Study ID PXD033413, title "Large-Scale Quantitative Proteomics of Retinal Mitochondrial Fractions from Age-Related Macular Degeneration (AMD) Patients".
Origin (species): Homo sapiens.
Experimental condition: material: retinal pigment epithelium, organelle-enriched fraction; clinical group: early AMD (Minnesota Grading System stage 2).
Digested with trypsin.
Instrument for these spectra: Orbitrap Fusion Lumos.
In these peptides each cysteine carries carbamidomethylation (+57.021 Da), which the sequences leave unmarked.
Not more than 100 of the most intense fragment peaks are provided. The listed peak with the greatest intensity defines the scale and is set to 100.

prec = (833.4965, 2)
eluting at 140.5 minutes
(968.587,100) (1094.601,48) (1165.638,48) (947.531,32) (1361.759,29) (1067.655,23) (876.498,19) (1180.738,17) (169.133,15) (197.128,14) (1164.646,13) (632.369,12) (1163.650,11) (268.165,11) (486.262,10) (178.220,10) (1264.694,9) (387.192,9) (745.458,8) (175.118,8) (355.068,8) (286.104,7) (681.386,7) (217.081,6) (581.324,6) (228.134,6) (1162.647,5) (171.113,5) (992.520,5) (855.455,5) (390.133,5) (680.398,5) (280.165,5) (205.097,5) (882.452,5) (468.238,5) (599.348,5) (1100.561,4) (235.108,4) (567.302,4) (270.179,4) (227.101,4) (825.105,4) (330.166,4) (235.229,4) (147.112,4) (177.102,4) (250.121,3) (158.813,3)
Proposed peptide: SELGVLVPGTGLAAILR, probability 90%
Mods: none | Explained intensity: 34% | Cleavages seen: 7 of 16 | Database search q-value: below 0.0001 | Species: Homo sapiens | Observed mass: 1664.978 Da | Order not fixed by the main ion series: S1-E2, P8-L16
Marked peaks: 968.587: y10; 1067.655: y11; 1180.738: y12; 486.262: b5; 387.192: b4; 175.118: y1; 217.081: b2; 581.324: b6-H2O; 680.398: b7-H2O; 468.238: b5-H2O; 599.348: b6; 270.179: int(LGV); 330.166: b3
Likely also present: GFTPVAFAMLGVTTVR/2 at m/z 833.95, with 205.097: b2; 632.369: y6; 745.458: y7; 876.498: y8; 947.531: y9; 1094.601: y10; 1165.638: y11; 1361.759: y13